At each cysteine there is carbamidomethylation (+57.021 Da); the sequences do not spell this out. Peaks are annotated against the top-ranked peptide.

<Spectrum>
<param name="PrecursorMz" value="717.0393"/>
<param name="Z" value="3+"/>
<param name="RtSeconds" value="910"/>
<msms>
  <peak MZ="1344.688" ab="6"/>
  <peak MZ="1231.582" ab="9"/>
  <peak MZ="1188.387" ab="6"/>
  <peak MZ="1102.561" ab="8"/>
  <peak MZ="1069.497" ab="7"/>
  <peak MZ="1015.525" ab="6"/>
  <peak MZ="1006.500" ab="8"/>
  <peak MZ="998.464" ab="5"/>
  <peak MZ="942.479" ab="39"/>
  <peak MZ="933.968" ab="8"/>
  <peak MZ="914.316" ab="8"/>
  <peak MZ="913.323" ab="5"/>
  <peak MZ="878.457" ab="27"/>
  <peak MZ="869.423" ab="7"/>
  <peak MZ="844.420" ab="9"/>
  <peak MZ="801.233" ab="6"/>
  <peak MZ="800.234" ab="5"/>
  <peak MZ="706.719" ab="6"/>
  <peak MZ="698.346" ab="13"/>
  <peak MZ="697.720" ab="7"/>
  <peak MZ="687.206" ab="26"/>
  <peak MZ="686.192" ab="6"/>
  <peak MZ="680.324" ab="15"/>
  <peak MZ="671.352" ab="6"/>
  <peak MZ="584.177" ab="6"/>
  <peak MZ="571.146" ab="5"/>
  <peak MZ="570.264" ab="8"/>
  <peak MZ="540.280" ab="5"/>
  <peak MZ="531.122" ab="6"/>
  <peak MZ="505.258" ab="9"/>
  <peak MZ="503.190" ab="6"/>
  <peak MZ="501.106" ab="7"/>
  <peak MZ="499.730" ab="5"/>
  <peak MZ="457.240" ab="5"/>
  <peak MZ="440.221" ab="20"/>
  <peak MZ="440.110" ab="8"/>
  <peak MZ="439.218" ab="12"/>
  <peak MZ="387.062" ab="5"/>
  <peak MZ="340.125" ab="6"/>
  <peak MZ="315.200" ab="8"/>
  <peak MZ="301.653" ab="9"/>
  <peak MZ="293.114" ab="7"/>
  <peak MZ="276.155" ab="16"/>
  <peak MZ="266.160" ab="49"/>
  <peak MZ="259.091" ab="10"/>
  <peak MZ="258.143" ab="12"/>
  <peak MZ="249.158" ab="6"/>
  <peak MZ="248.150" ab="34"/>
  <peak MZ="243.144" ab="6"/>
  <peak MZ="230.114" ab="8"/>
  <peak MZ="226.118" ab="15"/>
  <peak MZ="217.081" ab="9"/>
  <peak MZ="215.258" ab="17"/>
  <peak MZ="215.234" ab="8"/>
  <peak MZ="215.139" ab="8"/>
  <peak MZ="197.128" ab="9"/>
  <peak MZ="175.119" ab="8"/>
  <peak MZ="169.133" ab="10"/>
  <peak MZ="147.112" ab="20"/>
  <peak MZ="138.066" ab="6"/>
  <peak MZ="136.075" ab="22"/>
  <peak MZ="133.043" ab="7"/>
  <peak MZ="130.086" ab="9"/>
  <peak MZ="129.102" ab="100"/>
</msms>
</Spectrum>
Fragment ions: {"y1-H2O": 129.102, "b2": 266.160, "y16(2+)": 942.479, "b2-H2O": 248.150, "y7": 878.457, "immonium Y": 136.075, "y1": 147.112, "y2": 276.155, "y2-H2O": 258.143, "y14(2+)": 844.420, "y4": 505.258, "y1-NH3": 130.086, "y10": 1231.582, "y16-NH3(2+)": 933.968, "y9": 1102.561, "y17(3+)": 671.352, "y8": 1015.525, "y11": 1344.688, "int. TNQI": 457.240, "int. PVTNQ": 540.280}
Candidate peptides:
  HKPVTNQIESHPYLTQEK [very high]
Chemical formula: C95H149N27O30 | Calculated monoisotopic mass: 2148.0964 Da | Mass error: -0.1 ppm | Intensity explained: 51% | Species: Mus musculus | Neutral mass: 2148.096 Da | Residues the ladder does not order: P3-V4, T5-Q7, P12-L14, T15-Q16

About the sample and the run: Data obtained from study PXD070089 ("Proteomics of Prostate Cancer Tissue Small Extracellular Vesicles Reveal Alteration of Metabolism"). The sample under study is from Mus musculus. Digested with trypsin. Spectra were acquired by HCD fragmentation; the instrument was Q Exactive HF.